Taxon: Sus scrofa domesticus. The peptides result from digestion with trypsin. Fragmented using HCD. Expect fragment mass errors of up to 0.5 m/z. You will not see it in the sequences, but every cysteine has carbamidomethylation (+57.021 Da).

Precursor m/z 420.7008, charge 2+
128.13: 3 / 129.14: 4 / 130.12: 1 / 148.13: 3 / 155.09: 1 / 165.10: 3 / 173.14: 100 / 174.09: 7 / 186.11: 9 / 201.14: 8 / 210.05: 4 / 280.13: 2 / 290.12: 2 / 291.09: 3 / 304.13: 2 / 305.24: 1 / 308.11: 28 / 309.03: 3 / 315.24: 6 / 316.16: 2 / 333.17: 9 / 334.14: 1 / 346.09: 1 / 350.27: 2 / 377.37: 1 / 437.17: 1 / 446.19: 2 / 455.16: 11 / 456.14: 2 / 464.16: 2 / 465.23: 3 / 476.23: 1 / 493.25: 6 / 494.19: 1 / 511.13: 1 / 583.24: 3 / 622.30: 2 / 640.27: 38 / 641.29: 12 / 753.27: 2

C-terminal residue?
Glutamate, written E.

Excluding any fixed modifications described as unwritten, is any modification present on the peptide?
No, none.

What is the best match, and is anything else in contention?
SLGKFCE 99%

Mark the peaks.
y1 148.13, y2 308.11, y3 455.16, y4 583.24, y5 640.27, b2 201.14, y2-H2O 290.12, y2-NH3 291.09, a2 173.14, y3 13C 456.14, y5 13C 641.29

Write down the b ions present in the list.
b2.